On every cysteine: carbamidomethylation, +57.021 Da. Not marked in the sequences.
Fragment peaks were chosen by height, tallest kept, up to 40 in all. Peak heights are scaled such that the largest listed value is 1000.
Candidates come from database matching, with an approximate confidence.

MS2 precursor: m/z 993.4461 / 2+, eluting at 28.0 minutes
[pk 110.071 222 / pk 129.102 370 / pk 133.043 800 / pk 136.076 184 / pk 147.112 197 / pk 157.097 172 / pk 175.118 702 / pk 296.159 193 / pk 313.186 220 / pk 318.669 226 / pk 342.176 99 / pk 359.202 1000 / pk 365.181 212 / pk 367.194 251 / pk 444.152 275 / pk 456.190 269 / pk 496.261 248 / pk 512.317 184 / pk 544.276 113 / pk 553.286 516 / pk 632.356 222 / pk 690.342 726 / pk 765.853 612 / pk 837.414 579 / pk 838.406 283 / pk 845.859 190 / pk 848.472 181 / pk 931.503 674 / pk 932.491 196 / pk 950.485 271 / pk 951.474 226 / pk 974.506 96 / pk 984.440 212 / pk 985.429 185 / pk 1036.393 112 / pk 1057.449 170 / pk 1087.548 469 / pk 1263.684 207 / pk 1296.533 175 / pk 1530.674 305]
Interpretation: (pyro)-QALCPACDHLFHGHPSR, 99%
Formula: C85H124N28O24S2; Cleavages seen: 10 of 16; From protein: E3 ubiquitin-protein ligase RNF31 (RNF31, Q96EP0); Order taken from the database: Q1-L3, P5-D8, P15-S16
Assignments: 175.12 (y1) | 359.20 (y3) | 496.26 (y4) | 553.29 (y5) | 690.34 (y6) | 837.41 (y7) | 950.49 (y8) | 1087.55 (y9) | 544.28 (y9++) | 1530.67 (y13) | 765.85 (y13++) | 845.86 (y14++) | 296.16 (b3) | 456.19 (b4) | 1036.39 (b9) | 1296.53 (b11) | 342.18 (y3-NH3) | 932.49 (y8-H2O) | 984.44 (prec-H2O++) | 444.15 (internal-PACD) | 110.07 (imm(H)) | 133.04 (imm(C(cam)))

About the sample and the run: The sample was prepared from Homo sapiens. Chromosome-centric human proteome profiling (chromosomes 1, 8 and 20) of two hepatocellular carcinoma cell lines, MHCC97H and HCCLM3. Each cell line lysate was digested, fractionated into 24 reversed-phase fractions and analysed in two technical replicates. Sample conditions: run type: fraction series; strain: MHCC97H; material: cells; health: hepatocellular carcinoma; method: Q Exactive, data-dependent LC-MS/MS. Fragmentation was carried out by HCD.